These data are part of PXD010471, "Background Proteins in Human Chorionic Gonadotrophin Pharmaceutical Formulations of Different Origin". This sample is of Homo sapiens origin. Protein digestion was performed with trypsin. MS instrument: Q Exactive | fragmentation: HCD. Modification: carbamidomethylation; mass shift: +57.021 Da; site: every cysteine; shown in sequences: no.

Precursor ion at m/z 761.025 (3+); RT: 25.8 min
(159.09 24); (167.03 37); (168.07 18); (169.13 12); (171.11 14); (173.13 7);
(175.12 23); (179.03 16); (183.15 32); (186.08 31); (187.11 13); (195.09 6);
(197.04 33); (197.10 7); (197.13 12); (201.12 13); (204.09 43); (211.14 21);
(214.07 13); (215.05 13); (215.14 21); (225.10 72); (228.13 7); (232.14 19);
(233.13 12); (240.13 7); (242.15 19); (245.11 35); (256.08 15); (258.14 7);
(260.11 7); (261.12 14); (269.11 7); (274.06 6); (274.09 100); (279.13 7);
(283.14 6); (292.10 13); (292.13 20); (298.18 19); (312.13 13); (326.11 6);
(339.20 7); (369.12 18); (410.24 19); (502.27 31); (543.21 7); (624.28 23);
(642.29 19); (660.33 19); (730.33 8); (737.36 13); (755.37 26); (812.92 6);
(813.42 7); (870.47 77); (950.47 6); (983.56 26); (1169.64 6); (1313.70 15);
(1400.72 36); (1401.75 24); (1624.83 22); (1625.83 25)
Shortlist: {"SHSSGSVLPLGELEGR and O-linked sugar of composition HexNAc1Hex1NeuAc1 (+656.228 Da), position not fixed by the fragments": 0.90}
Peak identities:
ox HexNAc-2H2O: 168.07
internal LG: 171.11
y(1): 175.12
internal LP-CO: 183.15
ox HexNAc-H2O: 186.08
internal SV: 187.11
a(2): 197.10
ox HexNAc: 204.09
internal LP: 211.14
b(2): 225.10
y(2): 232.14
ox NeuAc-H2O: 274.09
ox NeuAc: 292.10
b(3): 312.13
b(6): 543.21
b(7)-H2O: 624.28
b(7): 642.29
y(6): 660.33
b(8)-H2O: 737.36
b(8): 755.37
Y0(2+): 812.92
Y0(2+) iso1: 813.42
y(8): 870.47
y(9): 983.56
y(11): 1169.64
y(13): 1313.70
y(14): 1400.72
Y0: 1624.83
Y0 iso1: 1625.83